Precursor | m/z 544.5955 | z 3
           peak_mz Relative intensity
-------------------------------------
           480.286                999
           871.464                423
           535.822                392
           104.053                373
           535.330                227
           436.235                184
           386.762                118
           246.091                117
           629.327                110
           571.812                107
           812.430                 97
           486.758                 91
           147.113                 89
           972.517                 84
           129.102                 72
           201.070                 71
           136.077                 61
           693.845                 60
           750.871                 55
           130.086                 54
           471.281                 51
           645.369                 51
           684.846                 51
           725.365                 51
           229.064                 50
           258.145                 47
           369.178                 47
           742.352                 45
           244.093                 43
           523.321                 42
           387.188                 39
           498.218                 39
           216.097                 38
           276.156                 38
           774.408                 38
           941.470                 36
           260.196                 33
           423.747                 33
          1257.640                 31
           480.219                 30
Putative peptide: MNEDGLTPEQRVDK
Probability correct: 99%
Modified residues: none; Calculated mass: 1630.7621 Da; Precursor error: +1.6 ppm; Explained intensity: 48%; Bonds covered: 9 of 13; Source protein: Visinin-like protein 1 (Vsnl1, P62761); Precursor neutral mass: 1630.765 Da; Order taken from the database: G5-L6, Q10-D13
Fragment assignments: y1 147.113; y5 645.369; y6 774.408; y7 871.464; y7++ 436.235; y8 972.517; y8++ 486.758; y10++ 571.812; y11 1257.640; y11++ 629.327; y12++ 693.845; y13++ 750.871; b2 246.091; y1-H2O 129.102; y1-NH3 130.086; y12-H2O++ 684.846; y13-NH3++ 742.352; b2-NH3 229.064; int NE-CO 216.097; int NE 244.093; int DGLT 387.188; imm M 104.053

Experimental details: The sample was prepared from Mus musculus. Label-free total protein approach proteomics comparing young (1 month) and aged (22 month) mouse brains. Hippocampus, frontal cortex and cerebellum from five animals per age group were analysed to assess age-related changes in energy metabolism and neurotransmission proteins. Digest: trypsin. Spectra were acquired by HCD fragmentation; the instrument was Q Exactive HF.